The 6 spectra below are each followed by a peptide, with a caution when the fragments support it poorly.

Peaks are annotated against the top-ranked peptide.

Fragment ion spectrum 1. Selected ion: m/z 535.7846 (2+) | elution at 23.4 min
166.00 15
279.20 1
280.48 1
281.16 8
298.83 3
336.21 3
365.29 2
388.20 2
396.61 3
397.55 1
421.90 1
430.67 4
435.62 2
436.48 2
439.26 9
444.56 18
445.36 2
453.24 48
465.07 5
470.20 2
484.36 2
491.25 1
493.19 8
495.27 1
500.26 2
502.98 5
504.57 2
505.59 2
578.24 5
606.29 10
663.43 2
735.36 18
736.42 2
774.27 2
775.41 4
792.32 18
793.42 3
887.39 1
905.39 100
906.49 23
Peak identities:
y(1) 166.00
y(3) 336.21
y(4) 465.07
b(4) 493.19
b(5) 606.29
b(6) 735.36
b(7) 792.32
b(7)++ 396.61
b(8) 905.39
b(8)++ 453.24
b(7)-H2O 774.27
b(7)-NH3 775.41
b(8)-H2O 887.39
b(6) iso1 736.42
b(7) iso1 793.42
b(8) iso1 906.49
Possible sequences:
1. NHLQLEGLF - high
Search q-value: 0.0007
Source protein: Apolipoprotein B-100 (APOB, P04114)
Organism: Homo sapiens

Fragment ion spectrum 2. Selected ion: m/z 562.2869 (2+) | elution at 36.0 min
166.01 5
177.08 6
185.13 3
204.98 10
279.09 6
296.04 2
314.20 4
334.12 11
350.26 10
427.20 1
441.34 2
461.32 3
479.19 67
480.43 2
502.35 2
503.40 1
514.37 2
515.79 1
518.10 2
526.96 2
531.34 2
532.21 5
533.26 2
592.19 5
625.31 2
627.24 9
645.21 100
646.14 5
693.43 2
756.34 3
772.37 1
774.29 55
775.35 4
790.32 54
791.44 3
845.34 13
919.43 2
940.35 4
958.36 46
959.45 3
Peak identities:
y(1) 166.01
y(2) 279.09
y(3) 350.26
y(4) 479.19
y(5) 592.19
y(6) 693.43
y(7) 790.32
y(8) 919.43
b(2) 204.98
b(3) 334.12
b(5) 532.21
b(6) 645.21
b(7) 774.29
b(8) 845.34
b(9) 958.36
y(4)-H2O 461.32
y(7)-H2O 772.37
b(6)-H2O 627.24
b(7)-H2O 756.34
b(9)-H2O 940.35
a(2) 177.08
b(5) iso1 533.26
b(6) iso1 646.14
b(7) iso1 775.35
y(7) iso1 791.44
b(9) iso1 959.45
Possible sequences:
1. GFEPTLEALF - high
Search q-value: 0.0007
Source protein: Apolipoprotein B-100 (APOB, P04114)
Organism: Homo sapiens

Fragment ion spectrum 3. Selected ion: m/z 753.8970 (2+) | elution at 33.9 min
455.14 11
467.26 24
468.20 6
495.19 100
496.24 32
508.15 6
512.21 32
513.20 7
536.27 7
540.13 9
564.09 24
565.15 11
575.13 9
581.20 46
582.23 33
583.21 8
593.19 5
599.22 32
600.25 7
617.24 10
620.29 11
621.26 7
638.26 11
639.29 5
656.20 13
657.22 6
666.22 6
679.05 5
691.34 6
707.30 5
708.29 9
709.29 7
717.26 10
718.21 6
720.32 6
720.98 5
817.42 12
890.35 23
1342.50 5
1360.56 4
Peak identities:
y(5) 575.13
y(8) 890.35
b(6) 617.24
b(13) 1360.56
b(6)-H2O 599.22
b(13)-H2O 1342.50
b(6)-H2O iso1 600.25
Possible sequences:
1. TILGTMPAFEVSLQ - low

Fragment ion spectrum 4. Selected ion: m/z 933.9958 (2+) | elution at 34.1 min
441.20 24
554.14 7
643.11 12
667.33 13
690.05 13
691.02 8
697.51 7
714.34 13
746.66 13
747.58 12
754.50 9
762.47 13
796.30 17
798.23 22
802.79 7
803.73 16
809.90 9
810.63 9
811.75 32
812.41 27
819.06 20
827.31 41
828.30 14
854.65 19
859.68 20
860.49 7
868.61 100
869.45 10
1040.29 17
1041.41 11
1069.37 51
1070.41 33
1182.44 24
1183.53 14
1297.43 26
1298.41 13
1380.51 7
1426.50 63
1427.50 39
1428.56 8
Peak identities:
y(4) 441.20
y(7) 798.23
y(9) 1040.29
b(5) 643.11
b(6) 714.34
b(7) 827.31
b(9) 1069.37
b(10) 1182.44
b(11) 1297.43
b(12) 1426.50
b(13)++ 762.47
b(14)++ 819.06
b(15)++ 868.61
y(6)-H2O 667.33
b(7) iso1 828.30
y(9) iso1 1041.41
b(9) iso1 1070.41
b(10) iso1 1183.53
b(11) iso1 1298.41
b(12) iso1 1427.50
Possible sequences:
1. YNHDIALLELDEPLVL - high
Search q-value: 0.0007
Source protein: Coagulation factor IX (F9, P00740)
Organism: Homo sapiens

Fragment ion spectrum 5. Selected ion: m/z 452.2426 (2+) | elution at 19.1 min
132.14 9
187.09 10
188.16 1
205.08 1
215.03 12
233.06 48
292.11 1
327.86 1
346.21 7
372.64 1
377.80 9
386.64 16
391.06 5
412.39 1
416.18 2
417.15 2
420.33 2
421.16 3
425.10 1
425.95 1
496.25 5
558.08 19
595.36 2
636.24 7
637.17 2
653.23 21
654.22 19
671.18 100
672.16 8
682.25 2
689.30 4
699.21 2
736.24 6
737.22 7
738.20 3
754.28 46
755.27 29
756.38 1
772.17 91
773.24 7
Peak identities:
y(1) 132.14
y(2) 233.06
b(6) 671.18
b(7) 772.17
y(2)-H2O 215.03
b(6)-H2O 653.23
b(7)-H2O 754.28
b(6) iso1 672.16
Possible sequences:
1. LNDSIQTL - low

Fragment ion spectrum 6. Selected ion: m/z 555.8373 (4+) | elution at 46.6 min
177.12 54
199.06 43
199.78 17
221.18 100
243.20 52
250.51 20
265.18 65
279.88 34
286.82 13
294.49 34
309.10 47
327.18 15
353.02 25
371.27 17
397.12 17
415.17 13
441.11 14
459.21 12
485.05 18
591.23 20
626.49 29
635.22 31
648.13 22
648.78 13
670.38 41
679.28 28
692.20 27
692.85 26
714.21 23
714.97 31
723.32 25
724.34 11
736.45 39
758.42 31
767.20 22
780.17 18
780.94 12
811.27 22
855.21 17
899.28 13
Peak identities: none made
Possible sequences: no confident match

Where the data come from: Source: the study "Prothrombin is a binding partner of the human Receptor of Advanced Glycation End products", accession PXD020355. The sample was prepared from Homo sapiens. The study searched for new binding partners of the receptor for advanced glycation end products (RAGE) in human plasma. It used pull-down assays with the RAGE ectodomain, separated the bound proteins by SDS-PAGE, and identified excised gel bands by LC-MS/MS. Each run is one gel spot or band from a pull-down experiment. The protein sample was treated with trypsin for digestion. The measurements used LTQ Orbitrap as the mass spectrometer and CID for fragmentation. Expect fragment mass errors of up to 0.5 m/z.